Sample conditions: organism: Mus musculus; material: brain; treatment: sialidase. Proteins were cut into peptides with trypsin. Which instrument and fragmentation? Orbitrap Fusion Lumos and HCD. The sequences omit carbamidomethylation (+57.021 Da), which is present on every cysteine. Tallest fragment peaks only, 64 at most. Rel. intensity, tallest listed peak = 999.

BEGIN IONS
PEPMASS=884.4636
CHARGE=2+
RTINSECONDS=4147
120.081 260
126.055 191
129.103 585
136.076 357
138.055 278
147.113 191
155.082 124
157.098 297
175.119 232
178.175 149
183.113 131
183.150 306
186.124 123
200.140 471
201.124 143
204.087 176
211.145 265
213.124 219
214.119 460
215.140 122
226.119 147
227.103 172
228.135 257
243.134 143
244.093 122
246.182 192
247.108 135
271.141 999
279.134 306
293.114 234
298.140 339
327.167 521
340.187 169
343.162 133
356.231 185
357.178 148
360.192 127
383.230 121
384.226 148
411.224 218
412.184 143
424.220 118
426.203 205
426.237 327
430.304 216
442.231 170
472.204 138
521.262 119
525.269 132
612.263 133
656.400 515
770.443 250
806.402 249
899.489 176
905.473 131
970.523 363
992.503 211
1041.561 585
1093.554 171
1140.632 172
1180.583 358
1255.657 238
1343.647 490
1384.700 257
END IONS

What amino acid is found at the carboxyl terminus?
Lysine, symbol K.

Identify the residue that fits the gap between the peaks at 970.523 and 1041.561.
Measured gap 71.038 versus residue mass 71.037: a match to alanine (A).

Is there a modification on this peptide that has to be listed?
No modification to report.

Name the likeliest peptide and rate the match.
GVNIEDVAAENPEAIVK
ID confidence: confident, 99%

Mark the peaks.
271.141 -> b3, 1041.561 -> y10, 129.103 -> a2, 656.400 -> y6, 970.523 -> y9, 298.140 -> PEA internal, 157.098 -> b2, 1384.700 -> y13, 770.443 -> y7, 1255.657 -> y12, 411.224 -> PEAI internal, 430.304 -> y4, 246.182 -> y2, 147.113 -> y1, 356.231 -> a4, 899.489 -> y8, 1140.632 -> y11, 357.178 -> NIE internal, 384.226 -> b4, 412.184 -> AENP internal, 472.204 -> NIED internal

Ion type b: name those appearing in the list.
b2, b3 and b4.

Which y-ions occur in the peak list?
y1, y2, y4, y6, y7, y8, y9, y10, y11, y12 and y13.

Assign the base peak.
The signal at m/z 271.141 is annotated b3: the first 3 residues (GVN), charge 1+.

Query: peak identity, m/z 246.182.
At m/z 246.182: y2, corresponding to the last 2 residues (VK), charge 1+.